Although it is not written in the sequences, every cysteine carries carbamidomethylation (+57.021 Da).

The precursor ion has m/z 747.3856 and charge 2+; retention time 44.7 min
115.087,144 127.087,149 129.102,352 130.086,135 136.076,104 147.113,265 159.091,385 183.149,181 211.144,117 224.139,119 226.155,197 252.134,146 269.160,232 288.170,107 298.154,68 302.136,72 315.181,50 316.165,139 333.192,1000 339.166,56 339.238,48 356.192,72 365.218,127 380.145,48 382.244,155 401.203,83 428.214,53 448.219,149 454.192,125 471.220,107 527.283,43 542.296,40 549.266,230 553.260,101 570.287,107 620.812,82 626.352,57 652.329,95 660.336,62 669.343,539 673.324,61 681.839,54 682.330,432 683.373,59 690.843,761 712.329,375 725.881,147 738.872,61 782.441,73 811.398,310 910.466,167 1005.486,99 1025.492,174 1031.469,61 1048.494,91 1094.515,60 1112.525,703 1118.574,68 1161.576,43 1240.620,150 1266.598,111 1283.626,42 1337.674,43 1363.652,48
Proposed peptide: [+43.0058]-IPKSDVVYTDWK (55%); IPK[+43.0058]SDVVYTDWK (35%)
The fragments leave the site open.
From protein: Alpha-1-acid glycoprotein 1 (ORM1, P02763)
Peak annotations for the leading candidate:
129.10	a1
130.09	y1-NH3
136.08	immonium Y
147.11	y1
159.09	immonium W
226.16	a2
302.14	internal SDV
315.18	y2-H2O
316.17	y2-NH3
333.19	y2
365.22	b3-NH3
380.15	internal YTD
382.24	b3
401.20	internal SDVV
428.21	internal PKSD
448.22	y3
527.28	internal PKSDV
549.27	y4
620.81	y10^2
626.35	internal PKSDVV
660.34	y11-H2O^2
669.34	y11^2
683.37	b6
712.33	y5
738.87	p-NH3^2
782.44	b7
811.40	y6
910.47	y7
1025.49	y8
1094.52	y9-H2O
1112.53	y9
1161.58	b10
1240.62	y10
1337.67	y11

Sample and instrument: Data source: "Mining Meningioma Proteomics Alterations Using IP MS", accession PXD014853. Sampled organism(s): Homo sapiens. Interaction partners of Annexin A2 (ANXA2) were sought in meningioma brain tumor tissue by immunoprecipitation with an ANXA2-specific antibody followed by LC-MS/MS. This belongs to a larger proteomics study of meningioma grades versus non-tumor controls. Recorded for this sample: material: brain tumor tissue lysate; treatment: immunoprecipitation with anti-ANXA2 antibody; extract: ANXA2 immunoprecipitate, SDS-PAGE separated. The peptides result from digestion with trypsin. Data were collected with HCD fragmentation on Q Exactive.